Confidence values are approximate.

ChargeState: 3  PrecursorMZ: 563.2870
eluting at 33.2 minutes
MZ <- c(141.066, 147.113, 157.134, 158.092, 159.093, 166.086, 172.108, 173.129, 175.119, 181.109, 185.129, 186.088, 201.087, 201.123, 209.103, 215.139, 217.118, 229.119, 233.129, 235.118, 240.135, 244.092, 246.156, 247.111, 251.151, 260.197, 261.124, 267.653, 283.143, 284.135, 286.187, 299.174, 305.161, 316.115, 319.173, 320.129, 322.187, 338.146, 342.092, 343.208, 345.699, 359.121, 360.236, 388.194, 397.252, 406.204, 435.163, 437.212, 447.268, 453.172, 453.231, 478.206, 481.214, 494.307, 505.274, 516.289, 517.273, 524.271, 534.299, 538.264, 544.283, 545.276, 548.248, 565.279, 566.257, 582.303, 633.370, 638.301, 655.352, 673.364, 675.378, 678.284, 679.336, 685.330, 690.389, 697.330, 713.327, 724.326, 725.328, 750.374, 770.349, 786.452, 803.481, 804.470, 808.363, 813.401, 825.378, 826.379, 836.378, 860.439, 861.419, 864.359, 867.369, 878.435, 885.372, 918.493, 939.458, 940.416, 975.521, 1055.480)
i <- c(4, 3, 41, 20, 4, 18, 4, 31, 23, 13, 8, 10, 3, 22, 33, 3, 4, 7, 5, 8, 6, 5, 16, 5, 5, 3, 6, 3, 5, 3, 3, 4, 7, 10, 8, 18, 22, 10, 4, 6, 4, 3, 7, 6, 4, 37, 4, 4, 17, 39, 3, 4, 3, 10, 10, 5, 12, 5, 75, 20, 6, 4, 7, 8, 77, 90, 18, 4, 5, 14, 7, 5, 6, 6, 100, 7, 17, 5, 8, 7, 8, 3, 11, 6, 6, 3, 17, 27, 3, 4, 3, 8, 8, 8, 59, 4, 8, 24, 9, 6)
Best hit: HAEDLFGDIGVSSGRK
Chance of being right: 99%
Runners-up: none close
PTMs: none
Chemical formula: C72H114N22O25
Theoretical neutral mass: 1686.8325 Da
Intensity explained: 50%
Bond coverage: 13 of 15
Protein's organism: Madurella mycetomatis
Observed mass: 1686.839 Da
Order taken from the database: H1-A2, G14-R15
What each peak is:
- y1, 147.113
- y3-NH3(2+), 172.108
- a2, 181.109
- AE internal, 201.087
- DL-CO internal, 201.123
- b2, 209.103
- DL internal, 229.119
- y5(2+), 267.653
- y2-NH3, 286.187
- AED internal, 316.115
- b3, 338.146
- y3-NH3, 343.208
- y7(2+), 345.699
- y3, 360.236
- SSGR internal, 388.194
- b4-H2O, 435.163
- y4, 447.268
- b4, 453.172
- y5-H2O, 516.289
- y5-NH3, 517.273
- y5, 534.299
- a5, 538.264
- b5-H2O, 548.248
- b5, 566.257
- y6, 633.370
- y7-NH3, 673.364
- a6, 685.330
- y7, 690.389
- b6, 713.327
- b7, 770.349
- y8-NH3, 786.452
- y8, 803.481
- b8-H2O, 867.369
- b8, 885.372
- y9, 918.493
- y10, 975.521
- b10, 1055.480

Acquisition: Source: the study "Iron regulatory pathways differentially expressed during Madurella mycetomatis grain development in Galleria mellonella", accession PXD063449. The sample material stems from Madurella mycetomatis. Experimental condition: strain: MM55; material: mycelia; treatment: iron limitation; time: 7 days; medium: iron-deplete yeast nitrogen base with glucose and glutamine, pH 6.5; extract: SDS lysate, FASP tryptic digest. The protein sample was treated with trypsin for digestion. Mass spectrometer Q Exactive, fragmentation HCD.